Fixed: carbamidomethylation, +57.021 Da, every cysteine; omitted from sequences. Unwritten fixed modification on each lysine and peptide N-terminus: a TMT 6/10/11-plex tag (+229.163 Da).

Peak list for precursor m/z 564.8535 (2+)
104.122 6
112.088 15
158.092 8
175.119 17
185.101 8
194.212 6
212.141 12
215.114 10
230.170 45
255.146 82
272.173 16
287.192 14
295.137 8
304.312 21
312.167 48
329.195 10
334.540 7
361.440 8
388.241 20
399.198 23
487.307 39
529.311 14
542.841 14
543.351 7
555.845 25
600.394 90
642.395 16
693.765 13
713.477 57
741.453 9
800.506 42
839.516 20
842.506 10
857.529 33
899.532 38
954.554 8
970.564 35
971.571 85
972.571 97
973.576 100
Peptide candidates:
- GTVLLSGPR	0.99
Elemental formula: C47[13C]4H90N13[15N]O14; Theoretical neutral mass: 1127.6865 Da; Precursor mass error: +5.2 ppm; Bonds covered: 8 of 8; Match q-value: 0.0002; Protein's organism: Rattus norvegicus; Observed mass: 1127.692 Da; Order taken from the database: none
Fragment matches:
b4	600.394
y2-NH3	255.146
b5	713.477
y3-NH3	312.167
cleaved tag	230.170
b6	800.506
b3	487.307
b7	857.529
parent-H2O²⁺	555.845
y4-NH3	399.198
b2	388.241
b7-H2O	839.516
y1	175.119
y2	272.173
y6	642.395
imm. R-NH3	112.088
b1	287.192
y5	529.311
y8	842.506
y3	329.195
y1-NH3	158.092

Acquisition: The sample originates from Rattus norvegicus. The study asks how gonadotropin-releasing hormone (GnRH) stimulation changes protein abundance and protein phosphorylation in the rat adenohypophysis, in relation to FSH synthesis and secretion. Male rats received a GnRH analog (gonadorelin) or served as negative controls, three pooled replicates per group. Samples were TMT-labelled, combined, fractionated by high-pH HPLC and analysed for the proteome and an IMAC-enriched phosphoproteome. The sample: material: adenohypophysis; multiplexed conditions: negative control and GnRH (gonadorelin) treated. Digestion protease: trypsin. For these measurements the instrument was Q Exactive HF and fragmentation was done by HCD.